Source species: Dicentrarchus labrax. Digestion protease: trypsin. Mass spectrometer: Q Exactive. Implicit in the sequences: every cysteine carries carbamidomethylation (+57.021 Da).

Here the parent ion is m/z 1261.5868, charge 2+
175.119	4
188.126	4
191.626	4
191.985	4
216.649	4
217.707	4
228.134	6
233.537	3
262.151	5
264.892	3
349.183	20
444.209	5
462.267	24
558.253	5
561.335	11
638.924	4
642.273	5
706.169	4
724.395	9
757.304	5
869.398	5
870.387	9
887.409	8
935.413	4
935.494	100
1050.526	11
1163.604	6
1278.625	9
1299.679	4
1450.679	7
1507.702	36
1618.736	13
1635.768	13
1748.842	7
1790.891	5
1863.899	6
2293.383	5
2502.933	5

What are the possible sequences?
TDLNSENLQGGDDLDPNYVLSSR (99%)

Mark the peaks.
175.119 is y1, 228.134 is internal LN, 262.151 is y2, 349.183 is y3, 444.209 is b4, 462.267 is y4, 561.335 is y5, 642.273 is b6-H2O, 724.395 is y6, 757.304 is b7-NH3, 869.398 is b8-H2O, 870.387 is b8-NH3, 887.409 is b8, 935.494 is y8, 1050.526 is y9, 1163.604 is y10, 1278.625 is y11, 1450.679 is y13, 1507.702 is y14, 1618.736 is y15-NH3, 1635.768 is y15, 1748.842 is y16

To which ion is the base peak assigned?
The peak at m/z 935.494 is the ion y8, which here means the last 8 residues (PNYVLSSR), charge 1+.

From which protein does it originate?
creatine kinase (LOC127368380, A0A8P4KK16), residues 108 to 130.

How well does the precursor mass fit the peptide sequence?
theoretical_mz=1261.5857; error=+0.9 ppm.